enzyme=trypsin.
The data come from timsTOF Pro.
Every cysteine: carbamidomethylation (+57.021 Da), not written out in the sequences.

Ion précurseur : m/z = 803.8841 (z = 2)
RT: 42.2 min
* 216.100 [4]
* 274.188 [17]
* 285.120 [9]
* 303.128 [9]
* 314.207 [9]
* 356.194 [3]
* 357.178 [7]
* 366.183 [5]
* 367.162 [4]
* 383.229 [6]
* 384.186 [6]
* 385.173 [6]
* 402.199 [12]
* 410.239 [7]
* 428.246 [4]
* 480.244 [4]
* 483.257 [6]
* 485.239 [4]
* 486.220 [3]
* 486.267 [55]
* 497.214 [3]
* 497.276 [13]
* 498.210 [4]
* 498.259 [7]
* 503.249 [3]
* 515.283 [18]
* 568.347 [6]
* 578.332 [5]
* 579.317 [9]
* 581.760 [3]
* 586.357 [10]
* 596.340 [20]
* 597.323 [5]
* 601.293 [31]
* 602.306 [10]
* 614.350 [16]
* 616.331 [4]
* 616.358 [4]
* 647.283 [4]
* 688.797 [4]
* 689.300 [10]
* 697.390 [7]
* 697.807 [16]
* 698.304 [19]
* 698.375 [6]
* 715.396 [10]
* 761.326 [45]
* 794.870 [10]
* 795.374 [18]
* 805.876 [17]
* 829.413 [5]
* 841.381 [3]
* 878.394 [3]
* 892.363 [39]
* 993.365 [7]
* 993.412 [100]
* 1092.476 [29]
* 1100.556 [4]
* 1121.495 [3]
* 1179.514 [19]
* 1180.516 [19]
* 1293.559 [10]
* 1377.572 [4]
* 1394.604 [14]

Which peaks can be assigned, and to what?
y(8)	993.412
y(4)	486.267
y(6)	761.326
y(7)	892.363
y(5)	601.293
y(9)	1092.476
b(6)-18	596.340
y(12)^2+i	698.304
y(10)+i	1180.516
y(10)	1179.514
b(5)	515.283
prec-17^2	795.374
y(2)	274.188
y(12)^2	697.807
b(6)	614.350
y(12)	1394.604
b(5)-18	497.276
VTNS internal	402.199
y(12)-17^2	689.300
y(11)	1293.559
prec-18^2	794.870
a(6)	586.357
b(7)	715.396
TNS-18 internal	285.120
TNS internal	303.128
b(3)	314.207
b(4)-18	410.239
b(7)-18	697.390
b(5)-17	498.259
b(7)-17	698.375
b(6)-17	597.323
b(8)-17	829.413
y(11)^2	647.283
y(12)-17	1377.572
y(12)-18^2	688.797
b(4)	428.246
TN internal	216.100
b(10)	1121.495
y(8)^2	497.214

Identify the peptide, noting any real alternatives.
LVTNSVTMCDPDVR
Certainty: confident

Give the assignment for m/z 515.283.
Peak at m/z 515.283, assigned b(5): the first 5 residues (LVTNS), charge 1+.